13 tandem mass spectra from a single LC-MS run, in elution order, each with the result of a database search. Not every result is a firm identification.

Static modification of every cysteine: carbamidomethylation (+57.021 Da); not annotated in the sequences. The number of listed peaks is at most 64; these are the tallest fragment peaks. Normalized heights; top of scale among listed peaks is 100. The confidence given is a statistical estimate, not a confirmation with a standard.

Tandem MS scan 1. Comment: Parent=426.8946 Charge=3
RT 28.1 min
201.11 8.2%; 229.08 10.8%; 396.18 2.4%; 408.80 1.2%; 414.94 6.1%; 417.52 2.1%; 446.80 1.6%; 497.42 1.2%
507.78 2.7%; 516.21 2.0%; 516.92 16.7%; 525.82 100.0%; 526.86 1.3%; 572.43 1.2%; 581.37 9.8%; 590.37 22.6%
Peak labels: 396.18: y7^2 | 525.82: y10^2 | 590.37: y11^2 | 229.08: b2 | 516.92: y10-H2O^2 | 581.37: y11-H2O^2 | 201.11: a2
Best hit: VEGTTPHTITGR[Label:13C(6)15N(4)] - 90%
Molecular formula: C47[13C]6H89N13[15N]4O19 | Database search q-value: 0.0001 | Precursor neutral mass: 1277.662 Da

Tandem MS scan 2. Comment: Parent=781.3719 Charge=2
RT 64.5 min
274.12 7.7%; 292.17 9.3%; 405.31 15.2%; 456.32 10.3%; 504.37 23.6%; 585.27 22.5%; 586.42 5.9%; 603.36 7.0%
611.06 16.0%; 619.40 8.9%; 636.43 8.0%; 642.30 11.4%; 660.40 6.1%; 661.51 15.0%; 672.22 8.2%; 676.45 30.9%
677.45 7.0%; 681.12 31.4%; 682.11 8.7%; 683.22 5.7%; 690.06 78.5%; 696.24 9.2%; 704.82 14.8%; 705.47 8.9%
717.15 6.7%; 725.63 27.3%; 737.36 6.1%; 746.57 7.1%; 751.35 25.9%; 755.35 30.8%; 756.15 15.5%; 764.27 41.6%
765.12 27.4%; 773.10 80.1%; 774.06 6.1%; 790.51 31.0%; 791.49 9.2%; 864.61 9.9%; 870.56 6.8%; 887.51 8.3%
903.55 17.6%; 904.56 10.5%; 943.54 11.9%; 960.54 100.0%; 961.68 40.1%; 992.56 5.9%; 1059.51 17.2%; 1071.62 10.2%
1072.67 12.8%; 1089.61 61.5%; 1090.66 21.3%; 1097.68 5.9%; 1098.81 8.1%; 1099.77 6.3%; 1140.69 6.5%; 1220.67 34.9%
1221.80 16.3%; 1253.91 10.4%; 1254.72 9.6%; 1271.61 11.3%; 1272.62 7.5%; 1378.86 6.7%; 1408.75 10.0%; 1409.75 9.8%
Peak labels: 619.40: y4 | 676.45: y5 | 903.55: y7 | 960.54: y8 | 1089.61: y9 | 943.54: b10 | 1071.62: y9-H2O | 1072.67: y9-NH3 | 585.27: b6-NH3 | 642.30: b7-NH3 | 755.35: b8-H2O | 456.32: y3 or b5-NH3 | 586.42: b6-NH3+i | 677.45: y5+i | 756.15: b8-H2O+i | 904.56: y7+i | 961.68: y8+i | 1090.66: y9+i
Best hit: TGINSEGNLGYWDK[Label:13C(6)15N(2)] - 99%
Molecular formula: C62[13C]6H100N16[15N]2O24 | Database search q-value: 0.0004 | Precursor neutral mass: 1560.729 Da

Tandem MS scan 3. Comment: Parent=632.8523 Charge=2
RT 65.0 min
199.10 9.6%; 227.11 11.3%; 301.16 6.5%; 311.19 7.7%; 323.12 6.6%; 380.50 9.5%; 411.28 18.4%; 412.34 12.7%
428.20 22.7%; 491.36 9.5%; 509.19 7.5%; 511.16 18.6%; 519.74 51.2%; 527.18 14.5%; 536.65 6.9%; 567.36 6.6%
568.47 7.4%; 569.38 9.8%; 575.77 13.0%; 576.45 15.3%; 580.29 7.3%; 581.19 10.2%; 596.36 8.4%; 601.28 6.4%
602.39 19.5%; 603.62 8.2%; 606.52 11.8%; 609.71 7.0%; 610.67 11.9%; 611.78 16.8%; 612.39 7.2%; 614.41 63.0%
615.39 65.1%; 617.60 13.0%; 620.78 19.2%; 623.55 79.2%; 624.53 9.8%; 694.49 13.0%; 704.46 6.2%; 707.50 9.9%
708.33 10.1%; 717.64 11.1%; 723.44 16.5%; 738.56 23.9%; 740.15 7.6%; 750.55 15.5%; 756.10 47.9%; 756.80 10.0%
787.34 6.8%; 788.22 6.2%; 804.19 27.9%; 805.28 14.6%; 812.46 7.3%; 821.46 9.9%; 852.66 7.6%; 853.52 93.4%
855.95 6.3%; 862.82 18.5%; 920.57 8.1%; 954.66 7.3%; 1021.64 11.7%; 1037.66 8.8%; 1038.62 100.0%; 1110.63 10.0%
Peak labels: 311.19: y3 | 738.56: y7 | 853.52: y8 | 491.36: y9^2 | 1038.62: y10 | 519.74: y10^2 | 576.45: y11^2 | 227.11: b2 | 412.34: b4 | 954.66: b9 | 1110.63: b11 | 567.36: b6-NH3 | 623.55: prec-H2O^2
Best hit: LIGQDGEQIGVK[Label:13C(6)15N(2)] - 99%
Molecular formula: C48[13C]6H93N13[15N]2O19 | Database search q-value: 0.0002 | Precursor neutral mass: 1263.690 Da

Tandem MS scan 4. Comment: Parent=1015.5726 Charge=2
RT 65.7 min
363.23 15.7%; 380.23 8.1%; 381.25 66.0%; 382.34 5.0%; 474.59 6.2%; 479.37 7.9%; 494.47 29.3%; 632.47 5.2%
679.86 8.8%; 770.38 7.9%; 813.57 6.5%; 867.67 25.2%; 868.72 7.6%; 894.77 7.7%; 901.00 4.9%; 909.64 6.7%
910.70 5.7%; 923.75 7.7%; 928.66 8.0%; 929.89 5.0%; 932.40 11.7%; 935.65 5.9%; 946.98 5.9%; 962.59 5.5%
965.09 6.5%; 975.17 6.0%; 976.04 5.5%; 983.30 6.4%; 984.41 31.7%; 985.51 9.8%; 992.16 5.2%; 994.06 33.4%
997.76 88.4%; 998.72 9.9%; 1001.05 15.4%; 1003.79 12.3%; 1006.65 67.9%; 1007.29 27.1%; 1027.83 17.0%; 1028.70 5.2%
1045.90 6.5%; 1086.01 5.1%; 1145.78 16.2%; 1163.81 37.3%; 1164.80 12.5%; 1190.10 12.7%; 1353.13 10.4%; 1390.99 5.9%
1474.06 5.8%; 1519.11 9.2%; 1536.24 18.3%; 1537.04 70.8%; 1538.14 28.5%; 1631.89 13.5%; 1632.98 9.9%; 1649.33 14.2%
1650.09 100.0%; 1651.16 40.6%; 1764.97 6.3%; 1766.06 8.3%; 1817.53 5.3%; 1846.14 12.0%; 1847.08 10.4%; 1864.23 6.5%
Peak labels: 867.67: y8 | 1003.79: y9 | 1537.04: y14 | 1650.09: y15 | 1864.23: y17 | 381.25: b3 | 494.47: b4 | 928.66: b8 | 1027.83: b9 | 1163.81: b10 | 1846.14: b17 | 363.23: b3-H2O | 1145.78: b10-H2O | 813.57: a7 | 1006.65: prec-H2O^2 | 382.34: b3+i | 868.72: y8+i | 1028.70: b9+i | 1164.80: b10+i | 1538.14: y14+i | 1651.16: y15+i | 1847.08: b17+i
Best hit: R[Label:13C(6)15N(4)]VDIPSYSVK[Label:13C(6)15N(2)]PGQTISVR[Label:13C(6)15N(4)] - 99%
Molecular formula: C70[13C]18H148N16[15N]10O27 | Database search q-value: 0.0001 | Precursor neutral mass: 2029.131 Da

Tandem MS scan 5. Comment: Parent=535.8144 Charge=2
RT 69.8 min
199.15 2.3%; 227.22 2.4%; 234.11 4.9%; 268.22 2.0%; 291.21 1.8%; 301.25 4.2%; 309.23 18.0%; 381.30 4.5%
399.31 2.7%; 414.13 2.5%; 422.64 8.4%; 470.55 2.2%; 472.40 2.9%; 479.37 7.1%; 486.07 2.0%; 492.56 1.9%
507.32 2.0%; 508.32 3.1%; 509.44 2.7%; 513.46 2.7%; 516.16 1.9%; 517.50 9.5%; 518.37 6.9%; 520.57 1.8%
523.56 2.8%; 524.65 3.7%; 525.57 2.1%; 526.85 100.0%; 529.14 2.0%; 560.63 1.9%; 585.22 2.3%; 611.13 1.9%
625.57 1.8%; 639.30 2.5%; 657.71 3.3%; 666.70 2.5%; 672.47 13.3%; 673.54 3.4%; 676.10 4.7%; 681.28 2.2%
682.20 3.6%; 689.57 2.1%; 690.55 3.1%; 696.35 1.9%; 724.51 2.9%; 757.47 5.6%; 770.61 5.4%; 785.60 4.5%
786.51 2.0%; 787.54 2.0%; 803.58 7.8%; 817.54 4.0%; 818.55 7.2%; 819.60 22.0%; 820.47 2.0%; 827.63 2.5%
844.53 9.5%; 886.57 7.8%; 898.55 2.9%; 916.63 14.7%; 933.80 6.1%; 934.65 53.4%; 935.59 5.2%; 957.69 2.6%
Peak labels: 268.22: y2 | 819.60: y6 | 934.65: y7 | 399.31: b3 | 690.55: b5 | 803.58: b6 | 916.63: b7 | 785.60: b6-H2O | 898.55: b7-H2O | 672.47: y5 or b5-H2O | 526.85: prec-H2O^2 | 820.47: y6+i | 935.59: y7+i
Best hit: K[Label:13C(6)15N(2)]DFYQLLK[Label:13C(6)15N(2)] - 99%
Molecular formula: C39[13C]12H79N7[15N]4O13 | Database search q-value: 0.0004 | Precursor neutral mass: 1069.614 Da

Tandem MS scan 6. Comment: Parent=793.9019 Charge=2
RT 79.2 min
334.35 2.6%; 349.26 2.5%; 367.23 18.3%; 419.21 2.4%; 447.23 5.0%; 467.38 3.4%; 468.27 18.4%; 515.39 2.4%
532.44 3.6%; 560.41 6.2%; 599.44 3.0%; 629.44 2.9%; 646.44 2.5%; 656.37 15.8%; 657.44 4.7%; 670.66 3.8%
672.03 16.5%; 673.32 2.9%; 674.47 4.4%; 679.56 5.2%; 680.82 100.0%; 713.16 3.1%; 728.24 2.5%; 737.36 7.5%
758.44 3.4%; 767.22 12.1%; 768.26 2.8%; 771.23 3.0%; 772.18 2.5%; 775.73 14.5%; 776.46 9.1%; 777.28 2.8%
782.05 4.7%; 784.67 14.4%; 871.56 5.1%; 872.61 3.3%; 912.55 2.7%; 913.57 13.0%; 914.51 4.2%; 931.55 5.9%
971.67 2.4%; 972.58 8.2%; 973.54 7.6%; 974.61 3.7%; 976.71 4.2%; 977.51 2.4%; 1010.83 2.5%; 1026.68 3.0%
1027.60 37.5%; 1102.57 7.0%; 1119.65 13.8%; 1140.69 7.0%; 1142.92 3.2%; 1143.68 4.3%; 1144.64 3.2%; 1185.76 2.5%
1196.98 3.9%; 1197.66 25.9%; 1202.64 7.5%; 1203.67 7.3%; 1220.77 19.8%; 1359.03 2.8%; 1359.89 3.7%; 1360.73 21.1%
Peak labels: 367.23: y3 | 468.27: y4 | 656.37: y6 | 1027.60: y9 | 1140.69: y10 | 1197.66: y11 | 1360.73: y12 | 680.82: y12^2 | 447.23: b4 | 560.41: b5 | 674.47: b6 | 931.55: b8 | 1119.65: b10 | 1220.77: b11 | 349.26: y3-H2O | 672.03: y12-H2O^2 | 971.67: b9-NH3 | 1102.57: b10-NH3 | 1202.64: b11-H2O | 532.44: a5 | 646.44: a6 | 913.57: y8 or b8-H2O
Best hit: ILYGLNEQGMTPDK[Label:13C(6)15N(2)] - 99%
Molecular formula: C63[13C]6H111N15[15N]2O23S | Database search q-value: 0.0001 | Precursor neutral mass: 1585.789 Da

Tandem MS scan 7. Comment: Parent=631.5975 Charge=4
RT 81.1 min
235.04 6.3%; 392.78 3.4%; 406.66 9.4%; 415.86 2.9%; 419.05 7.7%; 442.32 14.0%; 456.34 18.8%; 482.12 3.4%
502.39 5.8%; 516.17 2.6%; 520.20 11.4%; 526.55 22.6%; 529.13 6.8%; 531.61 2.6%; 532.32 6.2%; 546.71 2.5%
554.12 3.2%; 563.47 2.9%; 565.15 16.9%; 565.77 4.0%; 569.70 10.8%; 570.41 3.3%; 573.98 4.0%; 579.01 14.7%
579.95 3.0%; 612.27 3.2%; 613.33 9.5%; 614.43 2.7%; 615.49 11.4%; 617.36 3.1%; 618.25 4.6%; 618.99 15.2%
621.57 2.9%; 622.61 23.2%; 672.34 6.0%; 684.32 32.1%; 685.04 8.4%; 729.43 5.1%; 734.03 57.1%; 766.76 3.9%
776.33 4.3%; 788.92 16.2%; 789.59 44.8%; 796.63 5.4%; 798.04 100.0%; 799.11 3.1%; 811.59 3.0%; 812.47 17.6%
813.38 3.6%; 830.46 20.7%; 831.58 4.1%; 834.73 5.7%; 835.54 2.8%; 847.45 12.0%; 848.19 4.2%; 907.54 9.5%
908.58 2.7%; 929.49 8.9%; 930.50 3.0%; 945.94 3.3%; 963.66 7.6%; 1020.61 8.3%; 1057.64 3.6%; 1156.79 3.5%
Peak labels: 563.47: y4 | 907.54: y7 | 1020.61: y8 | 734.03: y12^2 | 798.04: y13^2 | 847.45: y14^2 | 615.49: b5 | 672.34: b6 | 729.43: b7 | 830.46: b8 | 415.86: b8^2 | 929.49: b9 | 1057.64: b10 | 579.01: b11^2 | 788.92: y13-H2O^2 | 812.47: b8-H2O | 684.32: y11^2 or b13^2 | 831.58: b8+i | 908.58: y7+i | 930.50: b9+i
Best hit: R[Label:13C(6)15N(4)]GDYLGGTVQVIPHITNEIK[Label:13C(6)15N(2)]ER[Label:13C(6)15N(4)] - 99%
Molecular formula: C91[13C]18H179N23[15N]10O34 | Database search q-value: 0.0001 | Precursor neutral mass: 2522.361 Da

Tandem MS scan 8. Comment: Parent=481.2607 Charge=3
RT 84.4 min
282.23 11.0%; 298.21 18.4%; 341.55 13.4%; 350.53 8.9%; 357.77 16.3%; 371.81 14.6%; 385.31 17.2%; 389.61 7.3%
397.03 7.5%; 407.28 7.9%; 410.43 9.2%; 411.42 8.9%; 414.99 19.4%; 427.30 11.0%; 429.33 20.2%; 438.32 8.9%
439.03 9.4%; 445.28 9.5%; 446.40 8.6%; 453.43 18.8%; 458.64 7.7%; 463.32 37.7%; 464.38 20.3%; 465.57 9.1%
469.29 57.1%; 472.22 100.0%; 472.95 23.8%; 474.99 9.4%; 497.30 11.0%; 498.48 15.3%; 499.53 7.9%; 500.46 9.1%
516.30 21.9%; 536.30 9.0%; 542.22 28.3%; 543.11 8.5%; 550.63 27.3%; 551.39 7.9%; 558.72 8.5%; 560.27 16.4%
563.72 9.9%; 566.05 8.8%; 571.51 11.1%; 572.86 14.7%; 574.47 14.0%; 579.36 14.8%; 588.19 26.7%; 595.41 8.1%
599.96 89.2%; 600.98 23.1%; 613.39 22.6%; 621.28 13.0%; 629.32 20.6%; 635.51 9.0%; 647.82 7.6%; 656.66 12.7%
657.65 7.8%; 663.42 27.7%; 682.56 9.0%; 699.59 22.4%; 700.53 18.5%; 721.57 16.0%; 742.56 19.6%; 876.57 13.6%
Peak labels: 298.21: y2 | 498.48: y4 | 613.39: y5 | 407.28: y7^2 | 536.30: y9^2 | 371.81: b6^2 | 472.95: b8^2 | 516.30: b9^2 | 572.86: b10^2 | 595.41: y5-H2O | 629.32: b5 or b11^2
Best hit: SK[Label:13C(6)15N(2)]FEELSDSLIR[Label:13C(6)15N(4)] - 99%
Molecular formula: C50[13C]12H102N10[15N]6O22 | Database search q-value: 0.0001 | Precursor neutral mass: 1440.760 Da

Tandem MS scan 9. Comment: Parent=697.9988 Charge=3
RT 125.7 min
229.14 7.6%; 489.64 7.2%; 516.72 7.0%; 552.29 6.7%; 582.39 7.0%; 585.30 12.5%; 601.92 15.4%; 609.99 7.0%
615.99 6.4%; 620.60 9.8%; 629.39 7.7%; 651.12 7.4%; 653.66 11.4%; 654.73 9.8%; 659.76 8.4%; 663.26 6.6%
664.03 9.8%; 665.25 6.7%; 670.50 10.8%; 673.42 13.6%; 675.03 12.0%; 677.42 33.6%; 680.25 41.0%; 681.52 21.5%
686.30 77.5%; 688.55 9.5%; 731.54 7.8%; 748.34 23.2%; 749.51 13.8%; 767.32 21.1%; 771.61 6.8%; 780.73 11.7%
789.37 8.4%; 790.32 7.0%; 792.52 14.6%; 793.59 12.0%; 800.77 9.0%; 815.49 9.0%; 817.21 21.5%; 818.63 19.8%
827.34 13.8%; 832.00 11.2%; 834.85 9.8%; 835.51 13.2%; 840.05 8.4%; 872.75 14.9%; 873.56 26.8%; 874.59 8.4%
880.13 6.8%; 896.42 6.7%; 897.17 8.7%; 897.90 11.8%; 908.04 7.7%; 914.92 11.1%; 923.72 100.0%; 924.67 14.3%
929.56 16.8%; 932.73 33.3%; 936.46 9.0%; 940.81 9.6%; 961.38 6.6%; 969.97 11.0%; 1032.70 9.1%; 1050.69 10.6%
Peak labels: 585.30: y5 | 748.34: y6 | 835.51: y7 | 936.46: y8 | 1050.69: y9 | 582.39: y10^2 | 675.03: y12^2 | 767.32: y14^2 | 932.73: y17^2 | 229.14: b2 | 673.42: b6 | 929.56: b9 | 629.39: b12^2 | 731.54: y6-NH3 | 923.72: y17-H2O^2 | 620.60: b12-H2O^2 | 664.03: b13-H2O^2 | 749.51: y6+i
Best hit: DITDDIAQGLNTSYETAEK[Label:13C(6)15N(2)] - 99%
Molecular formula: C81[13C]6H138N20[15N]2O37 | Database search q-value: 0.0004 | Precursor neutral mass: 2090.975 Da

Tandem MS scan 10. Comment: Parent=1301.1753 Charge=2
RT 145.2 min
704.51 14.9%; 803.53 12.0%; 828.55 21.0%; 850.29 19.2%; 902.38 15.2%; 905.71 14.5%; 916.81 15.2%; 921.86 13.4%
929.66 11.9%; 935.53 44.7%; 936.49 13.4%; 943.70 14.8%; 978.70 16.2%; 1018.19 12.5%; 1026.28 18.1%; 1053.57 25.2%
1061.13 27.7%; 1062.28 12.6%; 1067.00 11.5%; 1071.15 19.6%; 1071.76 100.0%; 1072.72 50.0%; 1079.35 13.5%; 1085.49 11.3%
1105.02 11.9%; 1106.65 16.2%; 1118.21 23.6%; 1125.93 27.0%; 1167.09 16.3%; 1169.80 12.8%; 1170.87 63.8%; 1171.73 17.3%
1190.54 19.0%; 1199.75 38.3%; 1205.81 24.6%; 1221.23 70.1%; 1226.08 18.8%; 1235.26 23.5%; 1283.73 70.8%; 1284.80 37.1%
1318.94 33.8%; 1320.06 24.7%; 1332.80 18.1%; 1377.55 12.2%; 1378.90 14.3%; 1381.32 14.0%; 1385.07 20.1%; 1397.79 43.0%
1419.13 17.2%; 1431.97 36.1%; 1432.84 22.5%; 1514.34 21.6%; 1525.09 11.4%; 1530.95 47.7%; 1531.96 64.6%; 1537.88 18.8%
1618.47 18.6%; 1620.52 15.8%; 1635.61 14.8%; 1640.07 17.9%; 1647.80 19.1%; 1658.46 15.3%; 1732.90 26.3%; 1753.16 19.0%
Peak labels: 935.53: y8 | 1071.76: y9 | 1170.87: y10 | 1283.73: y11 | 1525.09: y13 | 1205.81: b10 | 1318.94: b11 | 1431.97: b12 | 1530.95: b13 | 704.51: b6-NH3 | 936.49: y8+i | 1072.72: y9+i | 1171.73: y10+i | 1284.80: y11+i | 1320.06: b11+i | 1432.84: b12+i
Best hit: MSQVFQEINQIIVK[Label:13C(6)15N(2)]PLDEIYAD - 60% or something else - 40%
Precursor neutral mass: 2600.336 Da

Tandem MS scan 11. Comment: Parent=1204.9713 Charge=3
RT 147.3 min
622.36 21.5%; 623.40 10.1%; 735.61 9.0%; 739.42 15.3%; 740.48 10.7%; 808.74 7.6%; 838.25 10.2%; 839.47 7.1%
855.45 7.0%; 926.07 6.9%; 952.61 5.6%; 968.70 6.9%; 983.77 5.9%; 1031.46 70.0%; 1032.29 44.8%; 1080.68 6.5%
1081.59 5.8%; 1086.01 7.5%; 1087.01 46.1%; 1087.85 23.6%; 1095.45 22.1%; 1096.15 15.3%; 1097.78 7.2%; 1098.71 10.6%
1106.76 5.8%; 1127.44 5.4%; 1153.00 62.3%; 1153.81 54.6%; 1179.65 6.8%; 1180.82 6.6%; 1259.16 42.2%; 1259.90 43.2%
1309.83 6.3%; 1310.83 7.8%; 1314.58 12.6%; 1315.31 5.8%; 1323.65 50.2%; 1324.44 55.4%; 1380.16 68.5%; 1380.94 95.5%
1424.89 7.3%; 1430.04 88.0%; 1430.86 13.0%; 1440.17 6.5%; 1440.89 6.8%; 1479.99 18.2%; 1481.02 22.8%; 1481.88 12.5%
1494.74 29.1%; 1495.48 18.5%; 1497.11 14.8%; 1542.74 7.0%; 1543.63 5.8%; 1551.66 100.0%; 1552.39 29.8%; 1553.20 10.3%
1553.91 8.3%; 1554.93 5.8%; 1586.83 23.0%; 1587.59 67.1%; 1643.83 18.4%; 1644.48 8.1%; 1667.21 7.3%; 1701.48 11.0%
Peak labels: 622.36: y5 | 735.61: y6 | 1106.76: y9 | 1479.99: y12 | 808.74: y13^2 | 1031.46: y17^2 | 1095.45: y18^2 | 1153.00: y19^2 | 1259.16: y21^2 | 1323.65: y22^2 | 1380.16: y23^2 | 1586.83: y27^2 | 855.45: b9 | 968.70: b10 | 1097.78: b11 | 1424.89: b14 | 739.42: b8-NH3 | 838.25: b9-NH3 | 1179.65: b12-NH3 | 623.40: y5+i
Best hit: GGVDLANEVLEVIDQPNSFK[Label:13C(6)15N(2)]PLYELELPLEQK[Label:13C(6)15N(2)] - 90%
Molecular formula: C151[13C]12H258N34[15N]4O53 | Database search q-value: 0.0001 | Precursor neutral mass: 3611.892 Da

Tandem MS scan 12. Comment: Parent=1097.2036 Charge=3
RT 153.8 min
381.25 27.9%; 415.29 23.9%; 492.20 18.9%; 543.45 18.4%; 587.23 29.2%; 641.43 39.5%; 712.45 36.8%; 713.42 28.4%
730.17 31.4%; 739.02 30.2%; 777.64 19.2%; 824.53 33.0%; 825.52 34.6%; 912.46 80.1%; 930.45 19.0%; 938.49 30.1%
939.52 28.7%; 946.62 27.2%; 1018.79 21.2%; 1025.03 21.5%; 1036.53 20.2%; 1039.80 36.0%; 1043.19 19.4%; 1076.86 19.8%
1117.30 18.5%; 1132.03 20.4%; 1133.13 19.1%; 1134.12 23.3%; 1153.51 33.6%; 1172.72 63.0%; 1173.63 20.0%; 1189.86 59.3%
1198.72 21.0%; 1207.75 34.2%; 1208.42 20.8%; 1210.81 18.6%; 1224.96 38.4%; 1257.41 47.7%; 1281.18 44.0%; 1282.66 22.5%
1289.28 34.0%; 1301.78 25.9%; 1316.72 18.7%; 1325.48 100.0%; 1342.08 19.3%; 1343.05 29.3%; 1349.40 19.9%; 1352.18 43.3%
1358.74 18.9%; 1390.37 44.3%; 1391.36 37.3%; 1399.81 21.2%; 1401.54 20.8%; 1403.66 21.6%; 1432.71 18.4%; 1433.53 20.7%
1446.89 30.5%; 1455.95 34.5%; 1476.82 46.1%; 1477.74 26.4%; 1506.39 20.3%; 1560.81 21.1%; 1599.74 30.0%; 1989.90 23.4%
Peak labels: 381.25: y3 | 641.43: y5 | 712.45: y6 | 825.52: y7 | 912.46: y8 | 1172.72: y10 | 1301.78: y11 | 1599.74: y14 | 1043.19: y19^2 | 1352.18: y25^2 | 946.62: b8 | 1476.82: b14 | 739.02: b14^2 | 938.49: b18^2 | 1189.86: b22^2 | 1325.48: b25^2 | 1173.63: y10+i | 1477.74: b14+i
Best hit: VFQIVDEDGSDSAIVDNALEFLSLAMEPEK[Label:13C(6)15N(2)] - 90%
Molecular formula: C138[13C]6H225N31[15N]2O52S | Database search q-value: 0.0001 | Precursor neutral mass: 3288.589 Da

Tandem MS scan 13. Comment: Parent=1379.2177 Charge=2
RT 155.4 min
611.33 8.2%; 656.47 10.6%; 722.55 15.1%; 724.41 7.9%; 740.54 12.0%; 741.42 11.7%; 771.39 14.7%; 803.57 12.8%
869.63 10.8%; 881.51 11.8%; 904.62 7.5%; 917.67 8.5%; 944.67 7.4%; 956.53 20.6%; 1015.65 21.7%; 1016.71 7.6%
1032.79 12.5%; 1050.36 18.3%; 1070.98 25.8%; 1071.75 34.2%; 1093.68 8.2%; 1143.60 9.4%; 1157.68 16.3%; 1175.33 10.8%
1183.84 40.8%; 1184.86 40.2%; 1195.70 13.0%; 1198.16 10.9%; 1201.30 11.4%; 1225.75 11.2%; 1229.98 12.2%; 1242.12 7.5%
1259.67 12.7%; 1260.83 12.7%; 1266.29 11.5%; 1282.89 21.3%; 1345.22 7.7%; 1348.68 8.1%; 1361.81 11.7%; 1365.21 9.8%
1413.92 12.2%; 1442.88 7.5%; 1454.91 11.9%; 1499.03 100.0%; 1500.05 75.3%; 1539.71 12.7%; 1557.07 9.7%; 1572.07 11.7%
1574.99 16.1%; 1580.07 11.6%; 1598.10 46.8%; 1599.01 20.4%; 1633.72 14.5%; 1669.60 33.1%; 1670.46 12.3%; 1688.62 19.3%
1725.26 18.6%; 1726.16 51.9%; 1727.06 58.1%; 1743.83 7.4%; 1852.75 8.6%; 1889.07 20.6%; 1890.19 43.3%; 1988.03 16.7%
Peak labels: 656.47: y6 | 1183.84: y11 | 1282.89: y12 | 1499.03: y14 | 1598.10: y15 | 1726.16: y17 | 1889.07: y18 | 1201.30: y23^2 | 740.54: b7 | 869.63: b8 | 1032.79: b9 | 1574.99: b15 | 1580.07: y15-H2O | 722.55: b7-H2O | 1015.65: b9-NH3 | 1071.75: b10-H2O | 1143.60: b11-NH3 | 1016.71: b9-NH3+i | 1500.05: y14+i | 1599.01: y15+i | 1727.06: y17+i
Best hit: ENIQAALEYGAVDTVIDAIDTIVTSK[Label:13C(6)15N(2)] - 90%
Molecular formula: C114[13C]6H197N27[15N]2O44 | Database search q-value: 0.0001 | Precursor neutral mass: 2756.421 Da

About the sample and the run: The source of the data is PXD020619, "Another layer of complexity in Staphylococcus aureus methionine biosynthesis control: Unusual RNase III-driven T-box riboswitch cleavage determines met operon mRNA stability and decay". Sample species: Staphylococcus aureus subsp. aureus str. Newman. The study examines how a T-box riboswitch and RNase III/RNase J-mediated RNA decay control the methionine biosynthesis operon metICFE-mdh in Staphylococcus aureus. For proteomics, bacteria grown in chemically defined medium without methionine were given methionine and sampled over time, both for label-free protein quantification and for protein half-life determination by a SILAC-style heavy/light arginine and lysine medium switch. The protein sample was treated with trypsin for digestion. MS/MS fragmentation: CID. MS2 resolution: low (0.5 m/z tolerance).